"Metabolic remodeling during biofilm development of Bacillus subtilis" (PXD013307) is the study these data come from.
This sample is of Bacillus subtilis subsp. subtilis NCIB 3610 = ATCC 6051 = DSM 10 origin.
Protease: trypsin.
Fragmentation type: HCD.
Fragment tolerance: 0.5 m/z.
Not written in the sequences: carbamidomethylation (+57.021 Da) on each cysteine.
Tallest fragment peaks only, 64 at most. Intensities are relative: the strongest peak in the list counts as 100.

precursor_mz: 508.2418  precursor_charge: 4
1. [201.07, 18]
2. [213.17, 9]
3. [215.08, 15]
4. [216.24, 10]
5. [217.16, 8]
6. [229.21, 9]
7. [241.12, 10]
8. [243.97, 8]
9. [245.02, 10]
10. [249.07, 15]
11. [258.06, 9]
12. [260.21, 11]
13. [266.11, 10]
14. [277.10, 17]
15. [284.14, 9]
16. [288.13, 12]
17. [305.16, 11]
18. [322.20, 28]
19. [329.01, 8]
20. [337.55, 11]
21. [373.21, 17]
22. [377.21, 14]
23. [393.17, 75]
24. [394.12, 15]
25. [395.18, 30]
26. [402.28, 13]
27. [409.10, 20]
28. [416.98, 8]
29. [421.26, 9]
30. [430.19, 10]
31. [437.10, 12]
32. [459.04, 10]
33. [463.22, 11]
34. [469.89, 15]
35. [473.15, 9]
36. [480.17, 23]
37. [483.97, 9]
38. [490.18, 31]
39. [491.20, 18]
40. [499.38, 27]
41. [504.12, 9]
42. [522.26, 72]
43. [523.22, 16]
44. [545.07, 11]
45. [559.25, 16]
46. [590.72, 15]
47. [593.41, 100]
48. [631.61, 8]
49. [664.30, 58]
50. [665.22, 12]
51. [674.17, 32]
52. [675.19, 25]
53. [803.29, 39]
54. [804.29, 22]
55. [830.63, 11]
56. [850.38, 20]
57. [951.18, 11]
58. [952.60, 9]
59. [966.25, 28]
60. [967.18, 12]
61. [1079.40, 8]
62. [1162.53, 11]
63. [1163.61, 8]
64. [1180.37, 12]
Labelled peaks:
mz,ion
322.20,y2
393.17,y3
522.26,y4
593.41,y5
664.30,y6
850.38,y7
258.06,b2
373.21,b3
559.25,b4
674.17,b5
803.29,b6
402.28,b6++
483.97,b7++
1079.40,b8
590.72,b9++
305.16,y2-NH3
241.12,b2-NH3
1162.53,b9-H2O
394.12,y3 isotope
523.22,y4 isotope
665.22,y6 isotope
804.29,b6 isotope
1163.61,b9-H2O isotope
Best hit: TRDWDEYLTWAAEAFR (near certain, 99%)
Modified residues: none
Formula: C93H128N24O28
Precursor mass error: +2.5 ppm
Intensity explained: 52%
Protein's organism: Bacillus subtilis